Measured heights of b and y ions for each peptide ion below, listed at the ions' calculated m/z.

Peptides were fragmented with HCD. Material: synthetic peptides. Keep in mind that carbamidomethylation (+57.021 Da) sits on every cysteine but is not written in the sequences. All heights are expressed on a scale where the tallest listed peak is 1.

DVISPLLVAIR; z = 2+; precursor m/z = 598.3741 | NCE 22
175.119 0.03 (y1) | 215.103 0.65 (b2) | 288.203 0.03 (y2) | 328.187 0.45 (b3) |
359.240 0.12 (y3) | 391.268 0.53 (y7++) | 415.219 0.40 (b4) | 434.784 0.20 (y8++) |
458.309 0.09 (y4) | 491.326 0.31 (y9++) | 512.271 0.01 (b5) | 540.861 0.01 (y10++) |
571.393 0.06 (y5) | 625.356 0.02 (b6) | 684.477 0.03 (y6) | 738.440 0.04 (b7) |
781.529 0.93 (y7) | 837.508 0.05 (b8) | 868.561 1.00 (y8) | 908.545 0.02 (b9) |
981.646 0.47 (y9) | 1021.629 0.01 (b10)

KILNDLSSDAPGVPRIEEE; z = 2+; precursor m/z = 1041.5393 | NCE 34
148.060 0.02 (y1) | 242.186 0.19 (b2) | 277.103 0.01 (y2) | 355.270 0.28 (b3) |
469.313 0.08 (b4) | 513.267 0.01 (y9++) | 519.230 0.01 (y4) | 584.340 0.33 (b5) |
675.331 0.04 (y5) | 697.424 0.15 (b6) | 772.384 1.00 (y6) | 782.428 0.03 (b15++) |
784.456 0.08 (b7) | 838.970 0.01 (b16++) | 871.452 0.09 (y7) | 903.491 0.04 (b17++) |
928.473 0.14 (y8) | 968.013 0.04 (b18++) | 986.515 0.20 (b9) | 1025.526 0.97 (y9) |
1057.552 0.11 (b10) | 1096.563 0.94 (y10) | 1211.590 0.16 (y11) | 1298.622 0.19 (y12) |
1310.695 0.05 (b13) | 1385.654 0.33 (y13) | 1498.738 0.07 (y14) | 1613.765 0.01 (y15)

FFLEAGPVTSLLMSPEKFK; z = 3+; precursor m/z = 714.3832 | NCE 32
147.113 0.45 (y1) | 295.144 1.00 (b2) | 648.372 0.37 (y5) | 735.404 0.34 (y6) |
738.910 0.25 (y13++) | 767.421 0.42 (y14++) | 802.939 0.56 (y15++) | 866.444 0.49 (y7) |
867.461 0.52 (y16++) | 924.003 0.30 (y17++) | 924.484 0.25 (b17++) | 979.528 0.28 (y8) |
1179.644 0.37 (y10)

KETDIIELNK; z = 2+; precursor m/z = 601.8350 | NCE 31
147.113 0.50 (y1) | 258.145 0.28 (b2) | 261.156 0.67 (y2) | 359.193 0.13 (b3) |
374.240 0.45 (y3) | 474.219 0.25 (b4) | 503.282 0.39 (y4) | 587.304 0.33 (b5) |
616.366 0.39 (y5) | 700.388 0.34 (b6) | 729.451 0.26 (y6) | 829.430 0.46 (b7) |
844.477 0.21 (y7) | 942.514 0.26 (b8) | 945.525 1.00 (y8) | 1056.557 0.24 (b9) |
1074.568 0.73 (y9)

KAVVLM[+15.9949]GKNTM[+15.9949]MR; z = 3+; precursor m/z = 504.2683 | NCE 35
175.119 0.63 (y1) | 200.139 0.34 (b2) | 227.101 0.05 (y3++) | 299.208 0.29 (b3) |
398.276 0.34 (b4) | 398.694 0.13 (y6++) | 427.205 0.20 (y7++) | 453.195 0.25 (y3) |
500.722 0.60 (y8++) | 511.360 0.34 (b5) | 554.242 0.45 (y4) | 557.264 0.81 (y9++) |
606.799 0.82 (y10++) | 656.333 0.74 (y11++) | 658.396 0.08 (b6) | 668.285 1.00 (y5) |
691.851 0.91 (y12++) | 715.417 0.09 (b7) | 796.380 0.16 (y6) | 853.402 0.66 (y7) |
1000.437 0.24 (y8) | 1113.521 0.15 (y9)

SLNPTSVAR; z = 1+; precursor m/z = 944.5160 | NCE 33
175.119 1.00 (y1) | 345.224 0.21 (y3) | 412.219 0.18 (b4) | 513.267 0.20 (b5) |
600.299 0.34 (b6)

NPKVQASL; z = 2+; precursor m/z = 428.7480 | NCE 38
132.102 1.00 (y1) | 212.103 0.09 (b2) | 219.134 0.49 (y2) | 220.137 0.04 (b4++) |
284.166 0.02 (b5++) | 340.198 0.17 (b3) | 363.201 0.05 (b7++) | 439.266 0.20 (b4) |
567.325 0.14 (b5) | 638.362 0.11 (b6) | 645.393 0.03 (y6) | 725.394 0.05 (b7)

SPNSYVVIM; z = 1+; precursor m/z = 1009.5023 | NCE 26
263.142 0.03 (y2) | 299.135 0.05 (b3) | 362.211 0.04 (y3) | 386.167 0.10 (b4) |
549.230 0.28 (b5) | 648.299 0.77 (b6) | 747.367 1.00 (b7) | 860.451 0.48 (b8)

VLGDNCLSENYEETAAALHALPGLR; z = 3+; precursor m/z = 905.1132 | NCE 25
175.119 0.15 (y1) | 213.160 0.23 (b2) | 270.181 0.08 (b3) | 382.232 0.07 (y7++) |
385.208 0.11 (b4) | 442.277 0.23 (y4) | 499.251 0.14 (b5) | 555.361 0.13 (y5) |
626.398 0.14 (y6) | 724.896 0.16 (y14++) | 763.457 0.19 (y7) | 772.366 0.10 (b7) |
806.428 0.23 (y15++) | 863.450 0.36 (y16++) | 927.971 0.34 (y17++) | 971.487 1.00 (y18++) |
1018.616 0.09 (y10) | 1028.029 0.48 (y19++) | 1108.044 0.30 (y20++) | 1136.531 0.14 (b21++) |
1165.066 0.12 (y21++) | 1251.090 0.30 (y23++)

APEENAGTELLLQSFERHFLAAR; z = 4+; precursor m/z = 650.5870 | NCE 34
169.097 0.07 (b2) | 175.119 0.13 (y1) | 246.156 0.02 (y2) | 289.176 0.01 (y5++) |
298.140 0.04 (b3) | 317.193 0.05 (y3) | 357.706 0.01 (y6++) | 411.888 0.01 (y10+++) |
427.182 0.04 (b4) | 430.277 0.07 (y4) | 435.756 0.08 (y7++) | 454.574 0.02 (y11+++) |
492.269 0.05 (y12+++) | 500.278 0.03 (y8++) | 529.963 0.03 (y13+++) | 541.225 0.10 (b5) |
567.658 0.01 (y14+++) | 573.812 0.10 (y9++) | 577.346 0.05 (y5) | 610.672 0.01 (y15+++) |
612.262 0.05 (b6) | 617.328 0.51 (y10++) | 644.355 0.01 (y16+++) | 663.362 0.02 (y17+++) |
669.284 0.04 (b7) | 681.357 0.88 (y11++) | 687.041 0.01 (y18+++) | 714.405 0.07 (y6) |
737.899 1.00 (y12++) | 770.332 0.03 (b8) | 794.441 0.56 (y13++) | 850.983 0.22 (y14++) |
899.374 0.17 (b9) | 915.505 0.11 (y15++) | 966.029 0.05 (y16++) | 994.539 0.11 (y17++) |
999.548 0.01 (y8) | 1012.458 0.09 (b10) | 1030.058 0.03 (y18++) | 1087.079 0.02 (y19++) |
1125.542 0.03 (b11) | 1151.601 0.01 (y20++)

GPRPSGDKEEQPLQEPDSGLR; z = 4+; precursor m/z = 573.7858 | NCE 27
155.081 0.01 (b2) | 175.119 0.02 (y1) | 288.203 0.01 (y2) | 311.183 0.03 (b3) |
322.672 0.51 (y6++) | 334.162 0.01 (b7++) | 345.224 0.04 (y3) | 387.193 0.01 (y7++) |
394.523 0.14 (b11+++) | 426.874 0.08 (b12+++) | 432.257 0.17 (y4) | 451.222 0.02 (y8++) |
462.730 0.01 (b9++) | 464.569 0.03 (b13+++) | 495.267 0.01 (b5) | 507.255 0.02 (b14+++) |
527.252 0.03 (b10++) | 547.283 0.12 (y5) | 550.269 0.07 (b15+++) | 552.289 0.01 (b6) |
556.291 0.02 (y10++) | 591.281 1.00 (b11++) | 639.807 0.04 (b12++) | 644.336 0.70 (y6) |
667.316 0.03 (b7) | 696.349 0.43 (b13++) | 760.379 0.22 (b14++) | 773.379 0.18 (y7) |
795.411 0.01 (b8) | 824.900 0.17 (b15++) | 901.437 0.14 (y8) | 924.453 0.01 (b9) |
1053.496 0.01 (b10) | 1181.555 0.01 (b11)

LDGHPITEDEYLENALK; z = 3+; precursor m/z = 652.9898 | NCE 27
147.113 0.13 (y1) | 229.118 0.03 (b2) | 260.197 0.09 (y2) | 331.234 0.07 (y3) |
344.205 0.10 (y6++) | 367.695 0.01 (b7++) | 423.199 0.18 (b4) | 425.737 0.15 (y7++) |
432.217 0.04 (b8++) | 445.277 0.23 (y4) | 489.730 0.27 (b9++) | 520.251 0.07 (b5) |
554.251 0.24 (b10++) | 574.320 0.89 (y5) | 633.336 0.16 (b6) | 635.783 0.09 (b11++) |
687.404 1.00 (y6) | 734.383 0.08 (b7) | 756.846 0.01 (b13++) | 767.885 0.06 (y13++) |
813.868 0.01 (b14++) | 836.415 0.01 (y14++) | 849.386 0.04 (b15++) | 850.467 0.64 (y7) |
863.426 0.14 (b8) | 864.926 0.04 (y15++) | 922.439 0.29 (y16++) | 978.453 0.23 (b9) |
1094.536 0.13 (y9) | 1107.495 0.51 (b10) | 1223.579 0.02 (y10) | 1270.559 0.19 (b11) |
1324.627 0.03 (y11) | 1383.643 0.01 (b12) | 1512.685 0.01 (b13) | 1534.764 0.04 (y13)